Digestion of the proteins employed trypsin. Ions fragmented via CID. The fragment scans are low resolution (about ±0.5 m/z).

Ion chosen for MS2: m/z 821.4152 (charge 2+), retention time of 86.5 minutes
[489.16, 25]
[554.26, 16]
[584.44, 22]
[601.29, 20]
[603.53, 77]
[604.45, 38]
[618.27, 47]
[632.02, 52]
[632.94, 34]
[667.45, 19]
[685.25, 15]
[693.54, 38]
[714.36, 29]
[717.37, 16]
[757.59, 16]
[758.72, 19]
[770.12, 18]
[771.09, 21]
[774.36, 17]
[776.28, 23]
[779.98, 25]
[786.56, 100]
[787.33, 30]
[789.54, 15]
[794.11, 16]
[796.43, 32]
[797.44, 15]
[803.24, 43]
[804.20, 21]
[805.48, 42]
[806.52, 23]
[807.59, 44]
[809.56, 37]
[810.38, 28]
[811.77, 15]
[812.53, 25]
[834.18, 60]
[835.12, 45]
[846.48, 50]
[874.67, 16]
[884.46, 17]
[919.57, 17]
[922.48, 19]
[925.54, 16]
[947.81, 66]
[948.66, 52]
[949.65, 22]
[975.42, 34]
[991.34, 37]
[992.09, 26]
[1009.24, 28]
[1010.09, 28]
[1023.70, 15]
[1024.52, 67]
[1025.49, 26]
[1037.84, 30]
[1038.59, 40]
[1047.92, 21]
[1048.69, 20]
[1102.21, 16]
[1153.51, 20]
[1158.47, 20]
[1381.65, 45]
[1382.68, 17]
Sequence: (-17.03)-QLLTDLEEVEEVNK (prob. 99%)
PTMs: cyclisation to pyroglutamate on the N-terminus
Chemical formula: C71H116N16O28
Calculated mass: 1640.8145 Da
Share of listed intensity explained: 25%
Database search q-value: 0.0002
Observed mass: 1640.816 Da
Order not shown by the fragments: Q1-D5, E11-V12, N13-K14
Ion assignments:
489.16: y4
554.26: b5
601.29: y5-NH3
618.27: y5
667.45: b6
717.37: y6
796.43: b7
797.44: b7 iso1
812.53: parent-H2O^2+
846.48: y7
925.54: b8
975.42: y8
1024.52: b9
1025.49: b9 iso1
1153.51: b10
1381.65: b12
1382.68: b12 iso1